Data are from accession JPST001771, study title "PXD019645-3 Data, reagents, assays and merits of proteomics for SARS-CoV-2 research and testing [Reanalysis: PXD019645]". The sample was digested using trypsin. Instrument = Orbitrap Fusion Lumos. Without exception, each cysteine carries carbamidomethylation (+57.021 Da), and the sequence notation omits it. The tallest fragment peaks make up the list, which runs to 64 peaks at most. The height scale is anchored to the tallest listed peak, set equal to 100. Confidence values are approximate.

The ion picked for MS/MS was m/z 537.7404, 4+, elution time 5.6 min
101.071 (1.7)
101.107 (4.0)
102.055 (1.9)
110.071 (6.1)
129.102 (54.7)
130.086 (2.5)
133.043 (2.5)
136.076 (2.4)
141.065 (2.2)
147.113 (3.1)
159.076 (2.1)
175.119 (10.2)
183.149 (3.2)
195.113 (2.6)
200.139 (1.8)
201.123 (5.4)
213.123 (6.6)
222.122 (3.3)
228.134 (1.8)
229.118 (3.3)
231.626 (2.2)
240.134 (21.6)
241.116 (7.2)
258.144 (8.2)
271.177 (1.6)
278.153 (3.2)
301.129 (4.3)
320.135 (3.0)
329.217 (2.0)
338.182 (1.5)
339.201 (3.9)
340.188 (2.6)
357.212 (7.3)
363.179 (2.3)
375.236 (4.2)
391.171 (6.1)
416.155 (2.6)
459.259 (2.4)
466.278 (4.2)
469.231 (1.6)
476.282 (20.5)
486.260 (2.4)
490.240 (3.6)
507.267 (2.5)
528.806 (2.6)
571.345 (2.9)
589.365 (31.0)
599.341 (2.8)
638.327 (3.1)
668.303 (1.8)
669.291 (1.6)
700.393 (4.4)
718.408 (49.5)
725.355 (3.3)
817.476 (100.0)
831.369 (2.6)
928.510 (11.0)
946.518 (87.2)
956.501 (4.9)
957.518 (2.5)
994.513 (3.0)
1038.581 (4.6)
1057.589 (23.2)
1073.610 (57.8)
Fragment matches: 147.113 y1 | 278.153 y2 | 668.303 y5 | 831.369 y6 | 507.267 b5 | 129.102 y1-H2O | 130.086 y1-NH3 | 320.135 b3-NH3 | 391.171 b4-NH3 | 490.240 b5-NH3 | 101.071 a1 | 101.107 imm(K) | 102.055 imm(E) | 110.071 imm(H) | 133.043 imm(C(cam)) | 136.076 imm(Y)
ID: QAHAVCQQEQHYFNEMK
P(correct): 0.90
PTMs: only the fixed ones; Molecular formula: C91H134N28O29S2; Calculated monoisotopic mass: 2146.9313 Da; Error: +0.6 ppm; Backbone bonds with an ion: 5 of 16